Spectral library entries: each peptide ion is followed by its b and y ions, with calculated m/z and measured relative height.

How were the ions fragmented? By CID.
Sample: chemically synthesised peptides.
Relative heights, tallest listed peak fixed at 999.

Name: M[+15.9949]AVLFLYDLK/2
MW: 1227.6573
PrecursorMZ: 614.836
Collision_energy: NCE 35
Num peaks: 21
219.080 220 b2
260.197 160 y2
318.148 500 b3
326.189 130 y5++
375.224 200 y3
399.723 50 y6++
431.232 240 b4
456.265 100 y7++
505.800 120 y8++
538.287 230 y4
541.318 160 y9++
578.301 350 b5
651.371 190 y5
691.385 120 b6
798.440 629 y6
854.448 60 b7
911.524 999 y7
969.475 180 b8
1010.592 290 y8
1081.629 100 y9
1082.559 200 b9

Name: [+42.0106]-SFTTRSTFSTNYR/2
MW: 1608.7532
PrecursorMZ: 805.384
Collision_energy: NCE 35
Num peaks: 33
277.118 20 b2
338.182 70 y2
378.166 50 b3
394.190 10 y6++
412.201 10 b7++
452.225 90 y3
479.214 20 b4
485.735 10 b8++
488.230 30 y8++
529.251 40 b9++
553.273 130 y4
566.281 30 y9++
579.775 10 b10++
616.805 140 y10++
635.315 230 b5
636.796 90 b11++
640.305 300 y5
667.328 100 y11++
718.328 50 b12++
722.347 110 b6
740.863 150 y12++
787.373 999 y6
823.394 120 b7
888.421 350 y7
970.463 280 b8
975.453 779 y8
1057.495 130 b9
1131.554 50 y9
1158.543 100 b10
1232.602 10 y10
1272.585 230 b11
1333.650 10 y11
1435.649 210 b12

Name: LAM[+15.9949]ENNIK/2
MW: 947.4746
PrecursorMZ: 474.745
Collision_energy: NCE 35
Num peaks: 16
147.113 70 y1
185.128 180 b2
260.197 60 y2
309.166 10 y5++
332.164 80 b3
374.240 110 y3
382.684 999 y6++
418.203 390 y7++
461.206 170 b4
488.283 120 y4
575.249 80 b5
617.325 460 y5
689.292 50 b6
764.361 899 y6
802.376 100 b7
835.398 170 y7

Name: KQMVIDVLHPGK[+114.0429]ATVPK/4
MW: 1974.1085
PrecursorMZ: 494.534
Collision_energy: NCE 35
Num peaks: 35
244.166 90 y2
257.161 10 b2
300.681 60 b5++
304.515 10 y8+++
343.234 30 y3
350.201 10 y9+++
358.194 50 b6++
379.232 10 y6++
388.201 100 b3
407.743 70 y7++
420.919 190 y11+++
444.282 60 y4
456.269 90 y8++
459.261 340 y12+++
464.270 20 b8++
487.270 549 b4
511.285 20 b13+++
515.319 60 y5
524.799 180 y9++
529.979 30 y14+++
532.800 60 b9++
544.968 20 b14+++
573.659 30 y15+++
577.991 50 b15+++
581.341 709 y10++
600.354 140 b5
610.342 90 b16+++
616.345 80 y16+++
630.875 529 y11++
688.388 999 y12++
715.381 180 b6
730.906 10 b12++
744.930 180 y13++
814.478 30 y7
911.531 50 y8

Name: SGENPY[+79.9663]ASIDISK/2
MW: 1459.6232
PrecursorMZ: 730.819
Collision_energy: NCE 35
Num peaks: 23
234.145 40 y2
274.103 60 b3
331.690 10 y6++
347.229 30 y3
388.146 210 b4
462.256 100 y4
485.199 20 b5
488.723 90 y8++
537.249 390 y9++
575.340 80 y5
594.271 300 y10++
658.792 50 y11++
662.372 80 y6
687.303 40 y12++
799.266 60 b7
886.298 30 b8
976.439 50 y8
999.382 30 b9
1073.491 999 y9
1114.409 20 b10
1187.534 110 y10
1227.493 60 b11
1314.525 30 b12

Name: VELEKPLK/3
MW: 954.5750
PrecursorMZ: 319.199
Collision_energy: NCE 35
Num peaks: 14
147.113 30 y1
179.128 30 y3++
229.118 230 b2
243.176 60 y4++
300.174 20 b5++
307.697 30 y5++
342.202 20 b3
357.250 90 y3
364.239 999 y6++
405.242 20 b7++
428.761 509 y7++
471.245 20 b4
485.345 50 y4
614.387 10 y5

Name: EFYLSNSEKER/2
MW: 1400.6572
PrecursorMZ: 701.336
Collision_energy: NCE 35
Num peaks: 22
277.118 130 b2
304.162 50 y2
381.691 20 y6++
425.207 90 y7++
432.257 150 y3
440.182 160 b3
481.749 170 y8++
553.266 50 b4
561.299 80 y4
563.280 559 y9++
614.280 10 b10++
636.815 280 y10++
640.298 30 b5
648.331 200 y5
762.374 290 y6
841.373 20 b7
849.406 999 y7
962.490 430 y8
970.415 20 b8
1098.510 20 b9
1125.553 190 y9
1227.553 120 b10

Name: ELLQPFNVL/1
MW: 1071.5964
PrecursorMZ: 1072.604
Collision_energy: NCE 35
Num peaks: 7
484.277 20 b4
589.334 949 y5
717.393 190 y6
728.398 60 b6
830.477 130 y7
842.441 100 b7
941.509 999 b8

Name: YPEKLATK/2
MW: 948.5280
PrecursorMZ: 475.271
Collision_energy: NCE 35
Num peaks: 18
147.113 20 y1
248.160 20 y2
259.634 20 b4++
261.123 80 b2
280.692 20 y5++
319.198 40 y3
345.213 30 y6++
351.695 20 b6++
390.166 60 b3
393.740 999 y7++
402.219 70 b7++
432.282 90 y4
518.261 10 b4
560.377 100 y5
689.419 260 y6
702.382 50 b6
786.472 180 y7
803.430 80 b7

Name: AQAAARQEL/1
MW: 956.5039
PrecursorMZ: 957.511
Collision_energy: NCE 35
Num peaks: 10
342.177 69 b4
413.214 103 b5
545.304 52 y4
569.315 551 b6
616.341 69 y5
687.378 86 y6
697.374 138 b7
758.416 138 y7
826.417 999 b8
886.474 34 y8

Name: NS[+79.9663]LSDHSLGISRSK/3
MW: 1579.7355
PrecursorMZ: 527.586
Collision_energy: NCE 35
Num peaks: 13
282.049 57 b2
324.195 86 y6++
380.737 29 y7++
395.133 29 b3
424.253 86 y8++
477.278 200 y4
492.783 285 y9++
550.296 114 y10++
590.362 57 y5
593.812 999 y11++
647.383 200 y6
650.354 485 y12++
734.250 114 b6

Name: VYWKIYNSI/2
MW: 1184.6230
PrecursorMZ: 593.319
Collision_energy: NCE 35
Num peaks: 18
219.134 80 y2
263.139 310 b2
333.177 190 y3
449.218 120 b3
462.253 100 y7++
484.255 30 b7++
496.240 120 y4
527.771 350 b8++
543.785 90 y8++
577.313 110 b4
609.324 90 y5
690.397 160 b5
737.419 190 y6
853.461 440 b6
923.499 999 y7
967.504 170 b7
1054.536 180 b8
1086.562 30 y8

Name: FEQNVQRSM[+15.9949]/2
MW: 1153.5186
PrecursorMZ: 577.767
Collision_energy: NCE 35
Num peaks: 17
166.053 20 y1
253.085 190 y2
277.118 150 b2
405.177 120 b3
409.186 559 y3
439.711 330 y7++
495.244 30 b8++
504.232 50 y8++
519.220 130 b4
537.245 999 y4
618.288 410 b5
636.313 190 y5
746.347 140 b6
750.356 330 y6
878.415 230 y7
902.448 310 b7
989.480 130 b8